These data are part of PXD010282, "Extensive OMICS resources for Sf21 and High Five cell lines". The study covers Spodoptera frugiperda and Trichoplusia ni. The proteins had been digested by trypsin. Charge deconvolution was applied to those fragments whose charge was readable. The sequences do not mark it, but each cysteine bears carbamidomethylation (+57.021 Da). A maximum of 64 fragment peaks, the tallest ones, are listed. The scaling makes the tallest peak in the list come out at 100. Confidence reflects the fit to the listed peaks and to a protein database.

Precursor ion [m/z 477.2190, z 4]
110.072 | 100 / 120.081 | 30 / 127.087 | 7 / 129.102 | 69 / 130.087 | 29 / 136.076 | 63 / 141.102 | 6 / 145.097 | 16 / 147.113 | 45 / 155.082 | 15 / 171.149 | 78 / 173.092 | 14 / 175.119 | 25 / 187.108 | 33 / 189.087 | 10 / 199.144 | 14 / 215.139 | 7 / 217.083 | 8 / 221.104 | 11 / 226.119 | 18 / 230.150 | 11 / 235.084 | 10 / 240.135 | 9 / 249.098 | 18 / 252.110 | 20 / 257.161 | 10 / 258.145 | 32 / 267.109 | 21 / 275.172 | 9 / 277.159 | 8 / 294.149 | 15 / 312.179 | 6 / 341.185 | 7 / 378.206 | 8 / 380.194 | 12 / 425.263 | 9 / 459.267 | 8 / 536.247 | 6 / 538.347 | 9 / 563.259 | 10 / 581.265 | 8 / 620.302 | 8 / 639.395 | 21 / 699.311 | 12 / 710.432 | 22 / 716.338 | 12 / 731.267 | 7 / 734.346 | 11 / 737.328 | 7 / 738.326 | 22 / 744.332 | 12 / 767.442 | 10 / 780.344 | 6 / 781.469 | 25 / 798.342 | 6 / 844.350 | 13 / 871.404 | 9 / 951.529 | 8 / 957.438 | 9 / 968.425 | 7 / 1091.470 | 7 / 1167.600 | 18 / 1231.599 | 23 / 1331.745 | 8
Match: LEHSNYINHNFNEM(+15.99)K
Probability: 0.90
Modifications: oxidation on M14
Explained intensity: 41%
Bonds covered: 6 of 14
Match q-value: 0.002
Observed mass: 1904.847 Da
Stretches of unproven order: L1-H3, S4-N5, I7-H9, N10-E13
Annotation:
* 110.07 = imm. H
* 120.08 = imm. F
* 129.10 = y1-H2O
* 130.09 = y1-NH3
* 136.08 = imm. Y
* 147.11 = y1
* 215.14 = a2
* 230.15 = y2-CH4SO
* 294.15 = y2
* 380.19 = b3
* 563.26 = b5-H2O
* 581.27 = b5
* 620.30 = y5-CH4SO
* 716.34 = a6
* 734.35 = y6-CH4SO
* 744.33 = b6
* 798.34 = y6
* 871.40 = y7-CH4SO